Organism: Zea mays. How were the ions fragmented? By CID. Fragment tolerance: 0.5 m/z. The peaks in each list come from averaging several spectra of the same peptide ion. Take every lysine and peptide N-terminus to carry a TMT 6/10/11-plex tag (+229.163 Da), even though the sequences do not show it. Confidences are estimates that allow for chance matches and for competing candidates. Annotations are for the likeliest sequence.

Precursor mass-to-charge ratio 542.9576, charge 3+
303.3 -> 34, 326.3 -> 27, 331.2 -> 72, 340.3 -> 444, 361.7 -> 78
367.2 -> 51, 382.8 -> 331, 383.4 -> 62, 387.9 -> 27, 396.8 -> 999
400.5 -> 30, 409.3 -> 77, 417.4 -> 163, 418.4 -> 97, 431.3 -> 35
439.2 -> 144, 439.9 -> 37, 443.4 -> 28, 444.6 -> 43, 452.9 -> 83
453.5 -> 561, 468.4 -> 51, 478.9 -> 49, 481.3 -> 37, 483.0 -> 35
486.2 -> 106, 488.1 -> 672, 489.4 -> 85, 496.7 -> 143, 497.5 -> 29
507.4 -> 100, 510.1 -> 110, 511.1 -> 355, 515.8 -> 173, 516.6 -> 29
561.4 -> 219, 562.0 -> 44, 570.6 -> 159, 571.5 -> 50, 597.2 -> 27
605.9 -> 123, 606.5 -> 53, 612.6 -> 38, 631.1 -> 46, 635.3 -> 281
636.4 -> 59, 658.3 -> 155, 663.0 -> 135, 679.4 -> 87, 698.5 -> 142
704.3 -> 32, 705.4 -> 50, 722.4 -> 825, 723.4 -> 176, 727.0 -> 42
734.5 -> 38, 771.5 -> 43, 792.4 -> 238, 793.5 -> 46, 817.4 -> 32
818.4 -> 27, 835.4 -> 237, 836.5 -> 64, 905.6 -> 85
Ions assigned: 303.3 = y3, 340.3 = b5 2+, 361.7 = y7 2+, 367.2 = b1, 396.8 = b6 2+, 417.4 = y4, 453.5 = b7 2+, 468.4 = b2, 488.1 = y5 or b8-H2O 2+, 496.7 = b8 2+, 561.4 = b9-H2O 2+, 570.6 = b9 2+, 605.9 = b10 2+, 635.3 = y6, 636.4 = y6 13C, 663.0 = b11 2+, 679.4 = b5, 698.5 = b12 2+, 722.4 = y7, 723.4 = y7 13C, 727.0 = b13 2+, 792.4 = b6, 793.5 = b6 13C, 835.4 = y8, 836.5 = y8 13C, 905.6 = b7
Candidate: HTGPGLLSM[Oxidation]ANAGR
Probability correct: 99%
Other contenders: none
Elemental formula: C65[13C]4H116N21[15N]O21S; Calculated mass: 1625.8511 Da; Matched intensity: 68%; Order taken from the database: G3-G5